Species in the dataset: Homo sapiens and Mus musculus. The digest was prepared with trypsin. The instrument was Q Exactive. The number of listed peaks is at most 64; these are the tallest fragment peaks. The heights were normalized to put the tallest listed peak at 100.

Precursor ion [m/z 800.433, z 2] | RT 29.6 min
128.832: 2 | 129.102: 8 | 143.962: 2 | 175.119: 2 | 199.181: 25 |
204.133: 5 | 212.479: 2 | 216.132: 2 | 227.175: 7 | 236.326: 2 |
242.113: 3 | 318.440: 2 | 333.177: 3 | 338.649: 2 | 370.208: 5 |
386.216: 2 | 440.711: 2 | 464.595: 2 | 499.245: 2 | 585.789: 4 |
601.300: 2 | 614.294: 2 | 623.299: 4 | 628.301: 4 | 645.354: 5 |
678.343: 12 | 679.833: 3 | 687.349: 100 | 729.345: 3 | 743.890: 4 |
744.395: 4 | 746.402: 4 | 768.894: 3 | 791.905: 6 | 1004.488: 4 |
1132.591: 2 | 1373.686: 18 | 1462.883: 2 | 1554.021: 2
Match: IIPGSKEETPSKEGK
Estimated probability: 99%
Modified residues: none
Elemental formula: C69H118N18O25
Calculated mass: 1598.8516 Da
Share of listed intensity explained: 80%
Bonds covered: 8 of 14
Protein's organism: Homo sapiens
Annotation:
128.832: 2 <unassigned> | 129.102: 8 <y1-18> | 143.962: 2 <unassigned> | 175.119: 2 <unassigned> | 199.181: 25 <a2> |
204.133: 5 <y2> | 212.479: 2 <unassigned> | 216.132: 2 <internal SK> | 227.175: 7 <b2> | 236.326: 2 <unassigned> |
242.113: 3 <internal PGS> | 318.440: 2 <unassigned> | 333.177: 3 <y3> | 338.649: 2 <unassigned> | 370.208: 5 <internal PGSK> |
386.216: 2 <unassigned> | 440.711: 2 <unassigned> | 464.595: 2 <unassigned> | 499.245: 2 <unassigned> | 585.789: 4 <unassigned> |
601.300: 2 <y11-18^2+> | 614.294: 2 <unassigned> | 623.299: 4 <unassigned> | 628.301: 4 <unassigned> | 645.354: 5 <y6> |
678.343: 12 <y13-18^2+> | 679.833: 3 <unassigned> | 687.349: 100 <y13^2+> | 729.345: 3 <unassigned> | 743.890: 4 <y14^2+> |
744.395: 4 <y14^2+ 13C> | 746.402: 4 <y7> | 768.894: 3 <unassigned> | 791.905: 6 <unassigned> | 1004.488: 4 <y9> |
1132.591: 2 <y10> | 1373.686: 18 <y13> | 1462.883: 2 <unassigned> | 1554.021: 2 <unassigned>